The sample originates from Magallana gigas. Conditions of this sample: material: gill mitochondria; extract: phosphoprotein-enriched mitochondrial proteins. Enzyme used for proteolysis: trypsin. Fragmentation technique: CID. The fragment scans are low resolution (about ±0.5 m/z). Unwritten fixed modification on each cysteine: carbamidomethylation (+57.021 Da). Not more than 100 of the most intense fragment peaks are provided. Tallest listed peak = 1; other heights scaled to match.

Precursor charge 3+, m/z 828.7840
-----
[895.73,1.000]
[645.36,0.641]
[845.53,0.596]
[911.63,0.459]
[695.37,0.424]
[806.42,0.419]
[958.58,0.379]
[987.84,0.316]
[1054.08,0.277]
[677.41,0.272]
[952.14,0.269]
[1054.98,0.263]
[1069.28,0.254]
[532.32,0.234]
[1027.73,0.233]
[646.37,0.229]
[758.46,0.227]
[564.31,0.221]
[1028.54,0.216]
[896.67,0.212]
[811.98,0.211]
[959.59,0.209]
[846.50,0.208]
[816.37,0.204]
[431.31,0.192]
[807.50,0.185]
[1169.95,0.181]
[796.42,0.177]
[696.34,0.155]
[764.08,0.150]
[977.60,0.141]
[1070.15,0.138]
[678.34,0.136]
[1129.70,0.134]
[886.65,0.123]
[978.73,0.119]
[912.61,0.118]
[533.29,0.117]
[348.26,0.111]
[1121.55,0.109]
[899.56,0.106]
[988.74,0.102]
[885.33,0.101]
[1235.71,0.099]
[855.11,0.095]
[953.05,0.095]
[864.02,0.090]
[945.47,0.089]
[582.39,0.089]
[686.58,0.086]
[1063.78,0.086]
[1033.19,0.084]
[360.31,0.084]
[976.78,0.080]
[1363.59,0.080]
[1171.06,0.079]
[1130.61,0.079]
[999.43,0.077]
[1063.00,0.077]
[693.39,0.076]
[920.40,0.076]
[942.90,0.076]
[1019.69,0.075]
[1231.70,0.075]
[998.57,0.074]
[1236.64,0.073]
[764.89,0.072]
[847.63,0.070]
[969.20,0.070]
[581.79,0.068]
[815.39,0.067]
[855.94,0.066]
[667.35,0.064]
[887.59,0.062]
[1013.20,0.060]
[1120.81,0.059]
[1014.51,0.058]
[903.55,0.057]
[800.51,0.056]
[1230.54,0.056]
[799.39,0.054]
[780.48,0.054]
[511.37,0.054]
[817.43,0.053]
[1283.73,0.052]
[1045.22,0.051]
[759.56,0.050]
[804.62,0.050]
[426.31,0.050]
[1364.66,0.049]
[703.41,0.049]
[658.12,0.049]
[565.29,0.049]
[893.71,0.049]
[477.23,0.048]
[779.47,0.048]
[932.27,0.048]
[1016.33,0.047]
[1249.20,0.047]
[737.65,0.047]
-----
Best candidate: SFLYALEPSLQNYLSIITANVK [almost certain, 99%]
Mass error: -0.4 ppm
Matched intensity: 64%
Bond coverage: 14 of 21
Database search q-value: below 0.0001
Precursor neutral mass: 2483.330 Da
Fragment assignments:
348.26: b3
360.31: y3
431.31: y4
511.37: b4
532.32: y5
564.31: b5-H2O
565.29: b5-H2O+i
582.39: b5
645.36: y6
646.37: y6+i
667.35: a6
677.41: b6-H2O
678.34: b6-H2O+i
695.37: b6
696.34: b6+i
758.46: y7
759.56: y7+i
764.08: b13(2+)
796.42: a7
806.42: b7-H2O
807.50: b7-H2O+i
845.53: y8
846.50: y8+i
855.11: b15-H2O(2+)
864.02: b15(2+)
886.65: y16-H2O(2+)
895.73: y16(2+)
903.55: b8-H2O
911.63: b16-H2O(2+)
952.14: y17(2+)
958.58: y9
959.59: y9+i
987.84: y18(2+)
1027.73: b18(2+)
1054.08: b19-H2O(2+)
1069.28: y19(2+)
1121.55: b10
1169.95: b21(2+)
1235.71: y11
1236.64: y11+i